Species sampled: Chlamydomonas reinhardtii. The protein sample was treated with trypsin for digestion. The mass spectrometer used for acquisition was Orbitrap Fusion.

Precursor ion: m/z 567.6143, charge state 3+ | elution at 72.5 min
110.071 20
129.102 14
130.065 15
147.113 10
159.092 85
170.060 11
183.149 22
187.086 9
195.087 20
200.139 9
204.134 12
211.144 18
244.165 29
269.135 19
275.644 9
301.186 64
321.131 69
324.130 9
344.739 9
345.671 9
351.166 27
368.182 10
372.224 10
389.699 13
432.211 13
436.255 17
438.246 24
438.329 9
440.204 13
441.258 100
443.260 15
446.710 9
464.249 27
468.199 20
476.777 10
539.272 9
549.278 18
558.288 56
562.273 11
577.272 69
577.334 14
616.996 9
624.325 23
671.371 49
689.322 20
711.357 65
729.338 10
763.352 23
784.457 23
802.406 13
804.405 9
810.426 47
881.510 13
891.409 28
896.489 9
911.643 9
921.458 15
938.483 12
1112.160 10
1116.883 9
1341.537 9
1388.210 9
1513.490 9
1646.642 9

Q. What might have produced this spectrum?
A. GHEGPVWQVSWGHPK
Assignment confidence: confident, 99%

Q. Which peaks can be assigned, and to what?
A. 147.113: y_1 +K, 244.165: y_2 +P, 438.246: y_4 +GH, 624.325: y_5 +W, 711.357: y_6 +S, 810.426: y_7 +V, 938.483: y_8 +Q, 195.087: b_2 +GH, 324.130: b_3 +E, 577.272: b_6 +GPV, 763.352: b_7 +W, 891.409: b_8 +Q, 729.338: b_13++, 129.102: y_1-H2O, 921.458: y_8-NH3, 549.278: a_6, 468.199: internal-SWGH, 110.071: immonium H, 159.092: immonium W

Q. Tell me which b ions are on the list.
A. b2, b3, b6, b7, b8 and b13.

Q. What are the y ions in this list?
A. y1, y2, y4, y5, y6, y7 and y8.

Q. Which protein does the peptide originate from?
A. Uncharacterized protein (CHLRE_17g715750v5, A8JD99), residues 53 to 67.